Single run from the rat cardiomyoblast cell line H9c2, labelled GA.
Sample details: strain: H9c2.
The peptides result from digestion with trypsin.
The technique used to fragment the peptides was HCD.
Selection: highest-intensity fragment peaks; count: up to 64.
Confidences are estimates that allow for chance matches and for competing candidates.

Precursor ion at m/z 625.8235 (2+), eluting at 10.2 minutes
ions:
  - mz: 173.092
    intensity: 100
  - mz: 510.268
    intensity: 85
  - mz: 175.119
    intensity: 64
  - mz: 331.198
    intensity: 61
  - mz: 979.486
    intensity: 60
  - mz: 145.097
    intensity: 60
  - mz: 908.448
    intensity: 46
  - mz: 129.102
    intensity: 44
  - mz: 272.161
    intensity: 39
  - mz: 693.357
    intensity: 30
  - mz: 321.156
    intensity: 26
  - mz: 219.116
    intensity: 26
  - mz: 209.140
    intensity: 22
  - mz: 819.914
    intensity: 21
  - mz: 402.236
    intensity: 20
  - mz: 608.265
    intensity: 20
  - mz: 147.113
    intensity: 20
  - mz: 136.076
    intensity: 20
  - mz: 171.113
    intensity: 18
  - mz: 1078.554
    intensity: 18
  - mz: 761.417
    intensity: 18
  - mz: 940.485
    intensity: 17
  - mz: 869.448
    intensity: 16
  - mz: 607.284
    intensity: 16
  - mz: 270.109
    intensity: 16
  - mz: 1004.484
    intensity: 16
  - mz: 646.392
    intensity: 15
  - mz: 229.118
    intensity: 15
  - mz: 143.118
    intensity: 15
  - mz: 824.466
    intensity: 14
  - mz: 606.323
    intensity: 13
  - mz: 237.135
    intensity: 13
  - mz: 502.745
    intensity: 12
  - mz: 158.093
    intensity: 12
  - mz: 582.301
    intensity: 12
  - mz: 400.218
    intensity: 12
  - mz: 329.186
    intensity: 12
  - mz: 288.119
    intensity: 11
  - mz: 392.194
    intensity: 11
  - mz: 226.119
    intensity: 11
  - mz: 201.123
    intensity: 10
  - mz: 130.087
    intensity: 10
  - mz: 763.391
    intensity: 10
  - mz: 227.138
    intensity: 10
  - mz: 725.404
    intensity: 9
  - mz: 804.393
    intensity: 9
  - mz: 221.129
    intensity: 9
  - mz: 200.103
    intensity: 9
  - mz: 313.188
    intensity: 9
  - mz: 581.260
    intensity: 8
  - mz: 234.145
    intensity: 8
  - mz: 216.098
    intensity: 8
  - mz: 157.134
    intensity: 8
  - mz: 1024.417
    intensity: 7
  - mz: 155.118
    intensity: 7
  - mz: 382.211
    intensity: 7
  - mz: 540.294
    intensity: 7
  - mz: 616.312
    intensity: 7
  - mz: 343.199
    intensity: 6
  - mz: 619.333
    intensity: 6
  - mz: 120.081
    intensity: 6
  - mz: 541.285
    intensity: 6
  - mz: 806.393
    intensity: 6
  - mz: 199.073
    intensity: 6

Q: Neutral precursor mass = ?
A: 1249.632 Da, which is the difference m/z − 1.00728 multiplied by 2.

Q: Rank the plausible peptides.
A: TAVASQSGFAPSK 99%

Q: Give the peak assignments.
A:
  147.11 y1
  234.15 y2
  331.20 y3
  402.24 y4
  606.32 y6
  693.36 y7
  908.45 y9
  979.49 y10
  1078.55 y11
  173.09 b2
  272.16 b3
  343.20 b4
  129.10 y1-H2O
  130.09 y1-NH3
  313.19 y3-H2O
  804.39 y8-NH3
  145.10 a2
  143.12 internal AV-CO
  171.11 internal AV
  216.10 internal SQ
  120.08 imm(F)
Further peaks fit a co-eluting peptide: TARPNITDNKDGTITVR (3+), giving y1 175.12, b5 540.29, y6 646.39, y7 761.42, b8 869.45